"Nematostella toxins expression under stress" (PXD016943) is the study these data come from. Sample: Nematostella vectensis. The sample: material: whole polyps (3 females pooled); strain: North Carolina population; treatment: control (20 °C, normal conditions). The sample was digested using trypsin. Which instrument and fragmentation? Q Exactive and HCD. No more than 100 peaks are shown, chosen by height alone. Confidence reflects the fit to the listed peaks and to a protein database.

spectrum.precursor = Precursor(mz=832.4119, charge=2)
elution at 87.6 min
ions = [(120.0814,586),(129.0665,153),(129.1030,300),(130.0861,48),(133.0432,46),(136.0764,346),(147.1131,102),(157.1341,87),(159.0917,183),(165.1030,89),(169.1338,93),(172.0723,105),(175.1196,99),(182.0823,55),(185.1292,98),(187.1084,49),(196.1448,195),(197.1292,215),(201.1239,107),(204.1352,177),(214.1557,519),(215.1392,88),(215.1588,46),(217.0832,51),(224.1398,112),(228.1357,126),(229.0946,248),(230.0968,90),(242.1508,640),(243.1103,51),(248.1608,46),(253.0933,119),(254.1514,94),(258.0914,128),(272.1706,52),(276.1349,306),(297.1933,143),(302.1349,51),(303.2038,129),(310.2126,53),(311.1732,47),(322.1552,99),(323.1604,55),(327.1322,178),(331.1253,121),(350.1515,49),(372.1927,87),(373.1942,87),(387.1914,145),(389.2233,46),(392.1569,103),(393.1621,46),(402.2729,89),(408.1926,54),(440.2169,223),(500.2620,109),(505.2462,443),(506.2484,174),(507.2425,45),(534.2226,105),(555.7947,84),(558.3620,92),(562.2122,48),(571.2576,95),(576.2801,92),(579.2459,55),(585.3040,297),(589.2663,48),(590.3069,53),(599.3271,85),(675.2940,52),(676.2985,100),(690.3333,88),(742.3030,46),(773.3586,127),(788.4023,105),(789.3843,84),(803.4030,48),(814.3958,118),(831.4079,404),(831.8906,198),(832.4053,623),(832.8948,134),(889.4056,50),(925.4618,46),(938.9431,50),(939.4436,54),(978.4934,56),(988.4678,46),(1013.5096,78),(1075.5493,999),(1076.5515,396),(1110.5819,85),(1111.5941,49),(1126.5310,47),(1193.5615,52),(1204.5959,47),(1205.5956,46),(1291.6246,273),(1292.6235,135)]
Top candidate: AGLMSEPMSSDGVVVGK, near certain, 99%
Matched intensity: 37%; Protein match: Fibronectin type-III domain-containing protein (NEMVEDRAFT_v1g242265, A7S1W3); Position in protein: 6248-6264
Marked peaks: y11+ = 1075.5493 | b3+ = 242.1508 | p++ = 832.4053 | a3+ = 214.1557 | y11+ M+1 = 1076.5515 | y1-H2O+ = 129.1030 | y13+ = 1291.6246 | y2+ = 204.1352 | b2+ = 129.0665 | y13+ M+1 = 1292.6235 | y3+ = 303.2038 | b3-H2O+ = 224.1398 | y1+ = 147.1131 | b6-H2O+ = 571.2576 | y6+ = 558.3620 | y4+ = 402.2729 | y10+ = 978.4934 | y2-NH3+ = 187.1084 | b6+ = 589.2663 | y1-NH3+ = 130.0861 | y12+ = 1204.5959 | y12+ M+1 = 1205.5956 | a3+ M+1 = 215.1588